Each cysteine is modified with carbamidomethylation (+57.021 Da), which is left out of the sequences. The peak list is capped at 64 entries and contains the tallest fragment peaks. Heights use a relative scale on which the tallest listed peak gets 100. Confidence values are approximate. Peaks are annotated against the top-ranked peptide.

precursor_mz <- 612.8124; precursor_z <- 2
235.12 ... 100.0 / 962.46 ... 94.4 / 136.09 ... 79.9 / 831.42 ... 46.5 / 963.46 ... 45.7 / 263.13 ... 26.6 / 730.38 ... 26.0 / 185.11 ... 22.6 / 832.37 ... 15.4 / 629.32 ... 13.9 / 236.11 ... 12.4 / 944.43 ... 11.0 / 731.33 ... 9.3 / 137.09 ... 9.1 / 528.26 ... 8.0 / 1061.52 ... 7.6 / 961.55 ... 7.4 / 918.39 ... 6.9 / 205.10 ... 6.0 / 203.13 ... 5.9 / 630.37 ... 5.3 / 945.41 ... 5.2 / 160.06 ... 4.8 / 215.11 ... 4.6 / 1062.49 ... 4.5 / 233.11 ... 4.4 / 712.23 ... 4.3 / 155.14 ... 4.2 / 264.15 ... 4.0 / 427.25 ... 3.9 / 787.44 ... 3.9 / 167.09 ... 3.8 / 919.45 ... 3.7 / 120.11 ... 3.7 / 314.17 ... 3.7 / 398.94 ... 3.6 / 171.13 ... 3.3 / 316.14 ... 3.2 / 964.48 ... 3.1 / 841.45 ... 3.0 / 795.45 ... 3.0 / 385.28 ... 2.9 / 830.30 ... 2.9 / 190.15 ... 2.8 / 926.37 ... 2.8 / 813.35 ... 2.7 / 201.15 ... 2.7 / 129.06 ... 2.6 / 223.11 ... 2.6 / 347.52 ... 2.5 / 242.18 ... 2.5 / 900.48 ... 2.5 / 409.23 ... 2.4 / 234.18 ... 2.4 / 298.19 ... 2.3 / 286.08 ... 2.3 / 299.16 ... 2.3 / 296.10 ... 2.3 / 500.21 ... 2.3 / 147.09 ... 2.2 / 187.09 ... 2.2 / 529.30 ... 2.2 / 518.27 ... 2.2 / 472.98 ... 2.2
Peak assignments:
  167.09 y1-18
  185.11 y1
  235.12 a2
  263.13 b2
  296.10 y2-18
  314.17 y2
  409.23 y3-18
  427.25 y3
  528.26 y4
  529.30 y4 13C
  629.32 y5
  630.37 y5 13C
  730.38 y6
  731.33 y6 13C
  813.35 y7-18
  831.42 y7
  832.37 y7 13C
  944.43 y8-18
  962.46 y8
  963.46 y8 13C
  1061.52 y9
  1062.49 y9 13C
Sequence: YVMTTTTLER(+10.01) (very strong, 99%)
Modifications: a heavy SILAC label on R10
Elemental formula: C46[13C]6H87N9[15N]4O18S
Calculated mass: 1223.6095 Da
Error: +0.6 ppm
Intensity explained: 66%
Cleavages seen: 9 of 9
Organism: Homo sapiens
Precursor neutral mass: 1223.610 Da

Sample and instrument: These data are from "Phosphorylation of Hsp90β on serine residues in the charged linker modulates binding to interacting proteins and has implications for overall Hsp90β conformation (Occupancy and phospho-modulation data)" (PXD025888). Organism: Homo sapiens. The data come from Orbitrap Fusion. The fragment scans are low resolution (about ±0.5 m/z).